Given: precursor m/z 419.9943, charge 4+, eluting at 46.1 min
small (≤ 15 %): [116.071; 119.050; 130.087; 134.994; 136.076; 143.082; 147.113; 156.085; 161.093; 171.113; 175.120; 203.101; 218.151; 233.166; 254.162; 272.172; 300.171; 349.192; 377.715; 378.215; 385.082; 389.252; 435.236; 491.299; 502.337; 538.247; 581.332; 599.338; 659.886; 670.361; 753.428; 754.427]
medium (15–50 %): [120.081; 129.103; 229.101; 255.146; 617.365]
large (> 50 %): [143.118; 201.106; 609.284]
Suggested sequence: GISTPRPLTHDLITR - confident, 99%
Calculated monoisotopic mass: 1675.9370 Da
Explained intensity: 24%
Backbone bonds with an ion: 7 of 14
Measured neutral mass: 1675.948 Da
Order not shown by the fragments: G1-I2, S3-T4, P5-T9, I13-T14
Ions assigned: 143.118 = a2; 171.113 = b2; 175.120 = y1; 377.715 = y6^2+; 389.252 = y3; 502.337 = y4; 617.365 = y5; 659.886 = y11^2+; 754.427 = y6

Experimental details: The study covers Candidatus Kuenenia stuttgartensis and Candidatus Brocadia sapporoensis. Sample details: material: enrichment culture biomass. The peptides come from proteins digested with trypsin. Spectra from Q Exactive, fragmentation method HCD.